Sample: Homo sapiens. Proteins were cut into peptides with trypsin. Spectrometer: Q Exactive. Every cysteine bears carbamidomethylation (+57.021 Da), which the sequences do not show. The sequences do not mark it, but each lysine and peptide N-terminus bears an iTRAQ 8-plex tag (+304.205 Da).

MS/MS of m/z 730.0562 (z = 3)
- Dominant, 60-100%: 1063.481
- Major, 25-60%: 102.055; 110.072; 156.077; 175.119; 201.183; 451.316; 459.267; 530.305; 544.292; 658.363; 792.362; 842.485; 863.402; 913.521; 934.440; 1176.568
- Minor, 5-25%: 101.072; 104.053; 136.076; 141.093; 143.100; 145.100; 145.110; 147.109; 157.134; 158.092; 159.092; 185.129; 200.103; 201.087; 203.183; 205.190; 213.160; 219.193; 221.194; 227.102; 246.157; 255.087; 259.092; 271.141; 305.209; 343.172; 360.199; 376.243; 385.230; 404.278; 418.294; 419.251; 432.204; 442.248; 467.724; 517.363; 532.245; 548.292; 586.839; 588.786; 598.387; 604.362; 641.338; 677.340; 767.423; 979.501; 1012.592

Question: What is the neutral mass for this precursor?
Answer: 2187.147 Da = 3 × (m/z − 1.00728).

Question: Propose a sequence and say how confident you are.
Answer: NEEDAAELVALAQAVNAR 0.99

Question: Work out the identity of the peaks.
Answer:
101.072 immonium Q
102.055 immonium E
157.134 int AL-CO
158.092 y1-NH3
175.119 y1
185.129 int AL
200.103 int AQ
201.087 int AE
213.160 int LV
246.157 y2
259.092 int EE
271.141 int AQA
343.172 y3-NH3
360.199 y3
419.251 b1
459.267 y4
530.305 y5
641.338 y6-NH3
658.363 y6
677.340 b3
792.362 b4
842.485 y8
863.402 b5
913.521 y9
934.440 b6
1012.592 y10
1063.481 b7
1176.568 b8

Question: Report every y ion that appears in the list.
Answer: y1, y2, y3, y4, y5, y6, y8, y9 and y10.

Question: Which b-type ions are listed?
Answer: b1, b3, b4, b5, b6, b7 and b8.

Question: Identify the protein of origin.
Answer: Ubiquitin-like modifier-activating enzyme 1 (UBA1, P22314), residues 351 to 368.